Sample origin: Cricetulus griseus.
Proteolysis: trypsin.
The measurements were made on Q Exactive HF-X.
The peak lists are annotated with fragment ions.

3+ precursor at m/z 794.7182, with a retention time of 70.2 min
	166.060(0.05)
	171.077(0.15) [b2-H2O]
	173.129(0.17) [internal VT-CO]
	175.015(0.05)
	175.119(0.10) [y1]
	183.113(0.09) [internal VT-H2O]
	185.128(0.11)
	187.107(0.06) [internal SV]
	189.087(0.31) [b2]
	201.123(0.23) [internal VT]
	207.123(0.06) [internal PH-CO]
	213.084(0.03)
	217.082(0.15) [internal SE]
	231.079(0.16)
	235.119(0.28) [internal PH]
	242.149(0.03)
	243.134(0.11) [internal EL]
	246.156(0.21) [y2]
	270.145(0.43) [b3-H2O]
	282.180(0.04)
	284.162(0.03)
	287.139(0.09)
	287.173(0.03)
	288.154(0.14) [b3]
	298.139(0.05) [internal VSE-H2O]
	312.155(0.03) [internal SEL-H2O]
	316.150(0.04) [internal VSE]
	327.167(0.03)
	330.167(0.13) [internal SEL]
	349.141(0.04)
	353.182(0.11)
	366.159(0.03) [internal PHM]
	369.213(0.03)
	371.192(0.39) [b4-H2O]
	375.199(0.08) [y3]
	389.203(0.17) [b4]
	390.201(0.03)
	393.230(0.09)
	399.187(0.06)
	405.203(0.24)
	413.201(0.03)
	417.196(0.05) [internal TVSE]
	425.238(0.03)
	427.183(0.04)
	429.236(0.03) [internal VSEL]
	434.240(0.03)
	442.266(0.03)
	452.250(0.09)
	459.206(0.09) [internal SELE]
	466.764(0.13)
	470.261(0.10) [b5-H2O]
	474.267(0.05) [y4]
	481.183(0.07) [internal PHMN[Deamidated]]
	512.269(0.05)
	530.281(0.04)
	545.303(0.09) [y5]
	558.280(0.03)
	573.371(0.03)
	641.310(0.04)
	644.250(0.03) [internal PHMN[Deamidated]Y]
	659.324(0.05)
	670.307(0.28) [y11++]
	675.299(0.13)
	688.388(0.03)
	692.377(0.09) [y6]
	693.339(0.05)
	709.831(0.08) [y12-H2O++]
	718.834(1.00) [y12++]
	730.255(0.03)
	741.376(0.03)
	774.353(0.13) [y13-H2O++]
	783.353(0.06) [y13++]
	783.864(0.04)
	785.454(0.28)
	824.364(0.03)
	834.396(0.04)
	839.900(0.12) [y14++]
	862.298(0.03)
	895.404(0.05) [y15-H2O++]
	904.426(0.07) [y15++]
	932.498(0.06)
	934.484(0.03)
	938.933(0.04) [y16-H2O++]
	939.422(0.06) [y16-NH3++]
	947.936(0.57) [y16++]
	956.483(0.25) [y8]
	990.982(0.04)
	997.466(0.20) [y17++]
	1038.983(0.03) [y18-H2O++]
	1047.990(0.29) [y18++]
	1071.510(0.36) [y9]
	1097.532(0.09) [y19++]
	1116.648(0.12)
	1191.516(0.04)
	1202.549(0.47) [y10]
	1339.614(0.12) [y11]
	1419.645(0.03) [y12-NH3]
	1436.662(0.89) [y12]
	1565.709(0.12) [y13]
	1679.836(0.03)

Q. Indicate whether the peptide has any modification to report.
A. Yes, it carries deamidation on N13.

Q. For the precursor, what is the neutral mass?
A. The m/z less the proton mass (1.00728), all multiplied by 3, is 2381.133 Da.

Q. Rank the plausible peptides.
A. TSVTVSELEPHMN[Deamidated]YTFAVEAR
ID confidence: firm